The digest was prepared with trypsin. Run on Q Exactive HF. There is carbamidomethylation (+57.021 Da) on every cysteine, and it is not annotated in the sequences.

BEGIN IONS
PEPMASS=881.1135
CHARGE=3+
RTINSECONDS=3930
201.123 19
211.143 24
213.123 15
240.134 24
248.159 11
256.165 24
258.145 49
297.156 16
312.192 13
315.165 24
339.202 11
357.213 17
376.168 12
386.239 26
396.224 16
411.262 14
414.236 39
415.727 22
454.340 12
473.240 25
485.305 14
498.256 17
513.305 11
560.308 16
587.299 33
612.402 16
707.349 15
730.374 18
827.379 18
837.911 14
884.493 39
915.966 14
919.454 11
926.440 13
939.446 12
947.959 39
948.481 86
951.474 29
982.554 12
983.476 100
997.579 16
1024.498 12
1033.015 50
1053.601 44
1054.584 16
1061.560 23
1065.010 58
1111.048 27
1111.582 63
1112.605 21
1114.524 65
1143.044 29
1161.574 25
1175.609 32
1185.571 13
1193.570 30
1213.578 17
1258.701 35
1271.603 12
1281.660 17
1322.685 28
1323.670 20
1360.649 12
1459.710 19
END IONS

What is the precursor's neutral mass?
Neutral mass = 3 × (m/z − 1.00728) = 2640.319 Da.

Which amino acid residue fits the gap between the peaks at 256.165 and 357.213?
Taking the difference yields 101.048, in agreement with threonine (T), residue mass 101.048.

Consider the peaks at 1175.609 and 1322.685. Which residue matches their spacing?
The spacing of 147.076 matches phenylalanine (F), whose residue mass is 147.068.

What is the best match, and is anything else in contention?
VGVTGVYAGYTNHFNIGALM(ox)QTGVR, probability 99%

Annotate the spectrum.
y18 2+ at 983.476, y9 at 948.481, y20 2+ at 1114.524, y19 2+ at 1065.010, b20-NH3 2+ at 1033.015, internal GVT at 258.145, y17 2+ at 947.959, y9-CH4SO at 884.493, b5 at 414.236, y11 at 1175.609, y22 2+ at 1193.570, y18-CH4SO 2+ at 951.474, y21 2+ at 1143.044, y12 at 1322.685, y21-CH4SO 2+ at 1111.048, a5 at 386.239, y22-CH4SO 2+ at 1161.574, internal GVT-H2O at 240.134, internal GVTG at 315.165, b3 at 256.165, y10 at 1061.560, internal VT at 201.123, y13 2+ at 730.374, b4 at 357.213, b5-H2O at 396.224, y5 at 560.308, y10-CH4SO at 997.579, y6 at 707.349, y17-CH4SO 2+ at 915.966, a6 at 485.305, y15 2+ at 837.911, y17-NH3 2+ at 939.446, y24 2+ at 1271.603, y16 2+ at 919.454, b6 at 513.305, b4-H2O at 339.202

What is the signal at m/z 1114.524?
The identity of the m/z 1114.524 peak is y20 2+: the last 20 residues (VYAGYTNHFNIGALMQTGVR), charge 2+.

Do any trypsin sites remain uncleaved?
The peptide contains none.

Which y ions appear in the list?
y5, y6, y9, y10, y11, y12, y13, y15, y16, y17, y18, y19, y20, y21, y22 and y24.